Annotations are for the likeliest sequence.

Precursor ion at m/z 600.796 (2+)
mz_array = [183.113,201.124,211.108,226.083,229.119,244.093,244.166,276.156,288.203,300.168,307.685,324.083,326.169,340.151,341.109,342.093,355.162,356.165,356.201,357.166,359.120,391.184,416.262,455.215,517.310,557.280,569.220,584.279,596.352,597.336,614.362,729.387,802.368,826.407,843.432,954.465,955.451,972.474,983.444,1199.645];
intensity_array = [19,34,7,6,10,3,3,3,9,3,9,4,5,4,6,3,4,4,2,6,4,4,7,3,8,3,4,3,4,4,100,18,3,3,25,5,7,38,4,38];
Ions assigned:
* 288.203 = y2 +LR
* 416.262 = y3 +Q
* 517.310 = y4 +T
* 614.362 = y5 +P
* 307.685 = y5 2+
* 729.387 = y6 +D
* 843.432 = y7 +N
* 972.474 = y8 +E
* 229.119 = b2 +EV
* 596.352 = y5-H2O
* 597.336 = y5-NH3
* 826.407 = y7-NH3
* 954.465 = y8-H2O
* 955.451 = y8-NH3
* 211.108 = b2-H2O
* 340.151 = b3-H2O
* 569.220 = b5-H2O
* 201.124 = a2
* 226.083 = int EN-H2O
* 244.093 = int EN
* 341.109 = int END-H2O
* 359.120 = int END
Shortlist:
- EVENDPTQLR (prob. 0.99)
Monoisotopic mass: 1199.5782 Da; Explained intensity: 73%; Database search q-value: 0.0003; Order not shown by the fragments: E1-V2, L9-R10

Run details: Sample species: Saccharomyces cerevisiae. Sample conditions: material: affinity pull-down eluate. The protease used was trypsin. Mass spectrometer used: Orbitrap Fusion Lumos. Processing: isotope clusters collapsed and converted to charge 1; other peaks left as measured.